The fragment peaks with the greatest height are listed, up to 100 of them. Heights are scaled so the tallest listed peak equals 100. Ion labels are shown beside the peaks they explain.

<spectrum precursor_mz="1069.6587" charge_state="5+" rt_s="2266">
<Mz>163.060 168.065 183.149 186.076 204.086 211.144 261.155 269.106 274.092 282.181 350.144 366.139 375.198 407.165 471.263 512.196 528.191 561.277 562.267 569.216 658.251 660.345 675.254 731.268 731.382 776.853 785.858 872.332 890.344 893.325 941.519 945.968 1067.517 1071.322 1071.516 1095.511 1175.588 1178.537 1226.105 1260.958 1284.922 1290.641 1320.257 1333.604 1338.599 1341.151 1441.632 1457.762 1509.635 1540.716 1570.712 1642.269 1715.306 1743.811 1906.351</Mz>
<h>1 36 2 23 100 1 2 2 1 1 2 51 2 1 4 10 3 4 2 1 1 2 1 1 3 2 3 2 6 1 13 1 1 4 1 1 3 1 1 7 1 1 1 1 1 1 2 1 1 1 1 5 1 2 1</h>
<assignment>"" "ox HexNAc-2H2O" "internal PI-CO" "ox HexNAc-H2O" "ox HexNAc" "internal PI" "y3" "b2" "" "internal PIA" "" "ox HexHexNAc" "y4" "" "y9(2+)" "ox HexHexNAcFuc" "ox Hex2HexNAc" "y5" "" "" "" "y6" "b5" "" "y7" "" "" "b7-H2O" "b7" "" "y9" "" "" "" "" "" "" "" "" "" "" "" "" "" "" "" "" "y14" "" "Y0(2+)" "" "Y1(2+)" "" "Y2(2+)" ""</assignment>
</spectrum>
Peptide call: MHYDQSQPPYYNVTAMNVPIAVWNGGK plus an N-glycan near 2264 Da; its composition is open (90%)
Observed mass: 5343.257 Da

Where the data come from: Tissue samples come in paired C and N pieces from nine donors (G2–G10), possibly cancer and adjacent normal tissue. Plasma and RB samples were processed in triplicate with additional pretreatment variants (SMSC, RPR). Peptides were generated by digestion with trypsin. The fragments were produced by HCD.